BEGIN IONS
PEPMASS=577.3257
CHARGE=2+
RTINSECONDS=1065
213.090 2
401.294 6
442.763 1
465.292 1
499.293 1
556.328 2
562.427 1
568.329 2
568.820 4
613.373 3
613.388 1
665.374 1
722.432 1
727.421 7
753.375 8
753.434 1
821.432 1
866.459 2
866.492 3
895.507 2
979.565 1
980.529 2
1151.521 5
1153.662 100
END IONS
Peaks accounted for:
1153.66	precursor
753.38	b6
727.42	y6
401.29	y3
568.82	precursor-NH3²⁺
613.37	y5
866.49	y7-NH3
866.46	b7
568.33	precursor-H2O²⁺
980.53	y8-NH3
499.29	y4-NH3
Ranked matches:
* (cam)-VNRNPDLIR 0.70
* anything else 0.30
Precursor neutral mass: 1152.637 Da

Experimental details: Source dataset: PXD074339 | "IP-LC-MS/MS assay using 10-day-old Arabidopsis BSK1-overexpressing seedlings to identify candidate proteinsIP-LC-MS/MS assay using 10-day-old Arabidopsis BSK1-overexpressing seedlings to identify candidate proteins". Origin (species): Arabidopsis thaliana. Protein digestion was performed with trypsin. Acquisition: CID on timsTOF Pro.